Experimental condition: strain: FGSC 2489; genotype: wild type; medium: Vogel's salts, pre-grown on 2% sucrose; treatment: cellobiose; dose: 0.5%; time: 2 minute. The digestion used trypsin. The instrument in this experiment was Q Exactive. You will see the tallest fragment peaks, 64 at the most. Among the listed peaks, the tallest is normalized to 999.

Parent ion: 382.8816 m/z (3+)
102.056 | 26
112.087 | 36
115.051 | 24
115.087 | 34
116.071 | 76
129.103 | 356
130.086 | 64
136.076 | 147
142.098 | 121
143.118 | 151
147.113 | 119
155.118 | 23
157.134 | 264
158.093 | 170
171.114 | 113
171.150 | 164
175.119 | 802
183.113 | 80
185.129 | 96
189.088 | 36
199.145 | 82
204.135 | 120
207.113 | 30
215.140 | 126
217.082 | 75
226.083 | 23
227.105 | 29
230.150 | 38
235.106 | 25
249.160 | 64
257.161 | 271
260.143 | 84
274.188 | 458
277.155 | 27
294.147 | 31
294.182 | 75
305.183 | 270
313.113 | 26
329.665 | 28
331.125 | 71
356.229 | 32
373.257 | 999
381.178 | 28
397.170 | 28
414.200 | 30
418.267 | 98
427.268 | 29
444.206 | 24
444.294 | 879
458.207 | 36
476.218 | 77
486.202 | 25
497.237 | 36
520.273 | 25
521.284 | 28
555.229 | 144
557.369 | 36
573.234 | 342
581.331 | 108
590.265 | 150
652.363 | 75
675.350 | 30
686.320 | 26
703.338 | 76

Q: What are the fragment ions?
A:
175.119,y1 +R
274.188,y2 +V
373.257,y3 +V
444.294,y4 +A
260.143,b2 +KM
476.218,b4 +SE
590.265,b5 +N
158.093,y1-NH3
257.161,y2-NH3
356.229,y3-NH3
427.268,y4-NH3
458.207,b4-H2O
573.234,b5-NH3
686.320,b6-NH3
143.118,internal AV-CO
157.134,internal LA-CO
171.114,internal AV
171.150,internal VV-CO
185.129,internal LA
189.088,internal SE-CO
199.145,internal VV
217.082,internal SE
313.113,internal SEN-H2O
331.125,internal SEN
444.206,internal SENL
102.056,Imm-E
112.087,Imm-R-NH3

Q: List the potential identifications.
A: KMSENLAVVR (near certain)

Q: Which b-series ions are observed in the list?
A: b2, b4 and b5.

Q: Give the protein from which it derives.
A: Aconitate hydratase, mitochondrial (tca-3, Q7S4W0), residues 51 to 60.

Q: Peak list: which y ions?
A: y1, y2, y3 and y4.